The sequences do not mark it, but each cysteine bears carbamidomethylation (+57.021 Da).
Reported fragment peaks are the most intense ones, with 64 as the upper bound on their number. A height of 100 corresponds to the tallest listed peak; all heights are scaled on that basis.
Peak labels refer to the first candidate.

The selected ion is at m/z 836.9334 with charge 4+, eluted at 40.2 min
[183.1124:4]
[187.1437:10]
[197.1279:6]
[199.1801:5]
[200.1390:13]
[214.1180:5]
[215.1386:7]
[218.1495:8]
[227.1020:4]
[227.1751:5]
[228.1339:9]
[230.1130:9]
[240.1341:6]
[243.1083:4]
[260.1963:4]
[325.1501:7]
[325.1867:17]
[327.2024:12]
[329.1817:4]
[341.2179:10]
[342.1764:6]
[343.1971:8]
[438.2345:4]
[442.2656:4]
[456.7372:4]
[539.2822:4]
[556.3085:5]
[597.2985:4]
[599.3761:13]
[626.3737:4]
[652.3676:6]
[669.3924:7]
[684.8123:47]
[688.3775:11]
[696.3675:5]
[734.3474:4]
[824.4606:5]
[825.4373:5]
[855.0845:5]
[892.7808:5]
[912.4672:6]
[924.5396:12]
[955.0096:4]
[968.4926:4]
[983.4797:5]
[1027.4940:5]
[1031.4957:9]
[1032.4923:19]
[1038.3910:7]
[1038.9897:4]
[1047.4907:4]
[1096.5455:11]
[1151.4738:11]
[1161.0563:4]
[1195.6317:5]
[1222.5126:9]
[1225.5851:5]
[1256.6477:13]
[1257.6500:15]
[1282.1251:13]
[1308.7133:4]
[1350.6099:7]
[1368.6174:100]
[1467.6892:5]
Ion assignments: y13 (1368.6174), y13++ (684.8123), y20++ (1032.4923), b3-H2O (325.1867), y2-H2O (200.1390), y24++ (1282.1251), internal VNL (327.2024), y7 (688.3775), y21++ (1096.5455), a2 (187.1437), internal NLL (341.2179), internal TQ (230.1130), internal QV (228.1339), b3 (343.1971), y2 (218.1495), b2 (215.1386), b6 (669.3924), y13-H2O (1350.6099), y9 (912.4672), b6-NH3 (652.3676), b2-H2O (197.1279), internal QVN (342.1764), y24+++ (855.0845), y25+++ (892.7808), y10 (1027.4940), internal VN (214.1180), y23++ (1225.5851), y8 (825.4373), b5 (556.3085), y14 (1467.6892), internal LL-CO (199.1801), internal LL (227.1751), b4 (442.2656), internal NQ (243.1083), internal PGTVNQ (597.2985), y27+++ (968.4926), y22++ (1161.0563), b5-NH3 (539.2822), y14++ (734.3474), internal PE (227.1020), internal TQV (329.1817), y9++ (456.7372)
Sequence: ITQVNLLLEEKPGTVNQVPEDDSHGGGWIAK (prob. 0.99)
Molecular formula: C147H234N40O49
Calculated monoisotopic mass: 3343.7048 Da
Precursor error: -0.1 ppm
Cleavages seen: 17 of 30
Source protein: Glycine cleavage system H protein (CTHT_0027810, G0S787)
Location: 113-143
Taxon: Chaetomium thermophilum
Neutral mass: 3343.704 Da

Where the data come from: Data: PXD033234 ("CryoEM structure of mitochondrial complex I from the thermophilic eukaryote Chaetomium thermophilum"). This sample is of Thermochaetoides thermophila origin. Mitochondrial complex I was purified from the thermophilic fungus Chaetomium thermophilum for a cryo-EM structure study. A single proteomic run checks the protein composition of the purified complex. Sample conditions: material: purified mitochondrial complex I. The peptides come from proteins digested with trypsin. The measurements used Orbitrap Fusion Lumos as the mass spectrometer and HCD for fragmentation.